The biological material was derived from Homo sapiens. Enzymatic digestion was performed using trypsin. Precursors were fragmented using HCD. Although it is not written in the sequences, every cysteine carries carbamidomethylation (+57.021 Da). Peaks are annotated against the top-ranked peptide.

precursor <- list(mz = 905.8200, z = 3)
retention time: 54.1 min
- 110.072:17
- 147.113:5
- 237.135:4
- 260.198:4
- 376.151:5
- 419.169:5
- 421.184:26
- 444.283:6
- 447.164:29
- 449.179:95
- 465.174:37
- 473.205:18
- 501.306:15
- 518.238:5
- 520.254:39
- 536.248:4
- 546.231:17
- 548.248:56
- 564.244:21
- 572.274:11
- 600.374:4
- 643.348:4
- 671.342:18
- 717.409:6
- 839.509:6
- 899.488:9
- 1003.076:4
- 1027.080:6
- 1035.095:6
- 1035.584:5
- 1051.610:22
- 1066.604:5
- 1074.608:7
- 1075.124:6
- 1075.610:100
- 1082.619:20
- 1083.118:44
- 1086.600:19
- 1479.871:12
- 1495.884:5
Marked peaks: 1075.610 y20^2, 449.179 b4-H2O, 548.248 b5-H2O, 671.342 internal-PPYDVV, 473.205 internal-PPYD, 110.072 immonium H, 501.306 y5, 1479.871 y14, 572.274 internal-PPYDV, 1027.080 y19^2, 839.509 y16^2, 444.283 y4, 147.113 y1, 376.151 internal-PYD, 1066.604 y20-H2O^2, 600.374 y6, 237.135 internal-HV, 260.198 y2
Shortlist:
1) Q[Deamidated]AEHVPPYDVVPSMRPVVLVGPSLK - 85%
2) QAEHVPPYDVVPSMRPVVLVGPSLK picked at isotope +1 - 5%
The extra dalton could be deamidation or an isotope peak.
Mods: deamidation on Q1
Mass error: -3.1 ppm
Explained intensity: 53%
Protein: Voltage-dependent L-type calcium channel subunit beta-3 (CACNB3, P54284)
Location: 164-188
Protein's organism: Homo sapiens
Measured neutral mass: 2714.438 Da
Order not shown by the fragments: Q1-V5, P7-D9, P12-L19, P22-S23